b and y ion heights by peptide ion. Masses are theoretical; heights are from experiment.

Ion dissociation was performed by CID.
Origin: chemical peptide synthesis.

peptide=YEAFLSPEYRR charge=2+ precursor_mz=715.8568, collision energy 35
293.113: 150 b2; 331.220: 10 y2; 360.693: 50 y5++; 364.150: 160 b3; 404.209: 60 y6++; 460.751: 40 y7++;
494.283: 220 y3; 511.219: 50 b4; 534.285: 80 y8++; 569.804: 999 y9++; 623.326: 30 y4; 624.303: 50 b5;
634.325: 60 y10++; 720.379: 20 y5; 807.411: 140 y6; 808.388: 40 b7; 920.495: 70 y7; 937.430: 40 b8;
1067.563: 30 y8; 1138.600: 20 y9; 1256.595: 150 b10

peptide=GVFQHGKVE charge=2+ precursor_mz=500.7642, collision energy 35
148.060: 70 y1; 157.097: 50 b2; 247.129: 300 y2; 285.156: 90 y5++; 304.166: 80 b3; 313.656: 30 b6++;
349.185: 180 y6++; 375.224: 100 y3; 377.703: 160 b7++; 422.719: 699 y7++; 427.238: 999 b8++; 432.224: 430 b4;
472.253: 80 y8++; 569.283: 899 b5; 626.305: 100 b6; 697.363: 160 y6; 754.399: 569 b7; 844.431: 230 y7;
853.468: 130 b8

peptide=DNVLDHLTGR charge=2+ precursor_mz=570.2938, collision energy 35
175.119: 30 y1; 230.077: 599 b2; 232.140: 80 y2; 292.169: 80 y5++; 329.146: 410 b3; 333.188: 280 y3;
349.683: 60 y6++; 406.225: 280 y7++; 442.230: 60 b4; 446.272: 360 y4; 455.759: 460 y8++; 512.780: 709 y9++;
557.257: 50 b5; 583.331: 679 y5; 694.315: 140 b6; 698.358: 999 y6; 807.400: 160 b7; 811.442: 979 y7;
908.447: 60 b8; 910.510: 100 y8; 965.469: 20 b9

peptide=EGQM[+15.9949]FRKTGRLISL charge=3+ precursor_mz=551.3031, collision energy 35
219.134: 285 y2; 380.240: 285 y7++; 444.287: 428 y8++; 497.742: 143 b8++; 522.338: 428 y9++; 595.872: 999 y10++;
658.425: 428 y6; 660.846: 143 b11++; 669.390: 856 y11++; 717.388: 285 b12++; 733.419: 428 y12++; 759.472: 571 y7;
760.904: 714 b13++; 761.930: 571 y13++

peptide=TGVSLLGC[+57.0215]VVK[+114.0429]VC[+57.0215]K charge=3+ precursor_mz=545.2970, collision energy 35
258.145: 50 b3; 307.143: 20 y2; 345.177: 20 b4; 374.213: 20 y5++; 406.212: 50 y3; 423.747: 20 y6++;
458.261: 30 b5; 503.762: 30 y7++; 532.273: 260 y8++; 571.345: 30 b6; 588.815: 230 y9++; 614.840: 10 b11++;
628.366: 10 b7; 645.357: 170 y10++; 648.350: 40 y4; 664.374: 10 b12++; 688.873: 999 y11++; 738.407: 300 y12++;
747.418: 50 y5; 766.918: 90 y13++; 788.397: 10 b8; 846.487: 10 y6; 887.466: 50 b9; 986.534: 10 b10

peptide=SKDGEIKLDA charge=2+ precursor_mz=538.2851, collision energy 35
205.082: 120 y2; 216.134: 170 b2; 318.166: 40 y3; 331.161: 160 b3; 388.183: 20 b4; 430.722: 30 y8++;
436.248: 140 b8++; 446.261: 200 y4; 493.761: 999 b9++; 494.769: 240 y9++; 517.225: 210 b5; 559.345: 240 y5;
630.309: 230 b6; 688.388: 50 y6; 745.409: 300 y7; 758.404: 150 b7; 860.436: 879 y8; 871.488: 160 b8

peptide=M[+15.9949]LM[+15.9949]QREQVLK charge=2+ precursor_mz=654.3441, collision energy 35
260.197: 380 y2; 261.127: 120 b2; 359.265: 140 y3; 386.737: 20 y6++; 408.162: 50 b3; 411.186: 40 b6++;
475.215: 839 b7++; 487.324: 350 y4; 524.749: 999 b8++; 536.221: 50 b4; 580.826: 240 y9++; 616.366: 130 y5;
692.322: 80 b5; 772.468: 70 y6; 821.364: 370 b6; 900.526: 60 y7; 949.423: 310 b7; 1047.562: 120 y8;
1048.491: 869 b8; 1160.646: 20 y9; 1161.575: 829 b9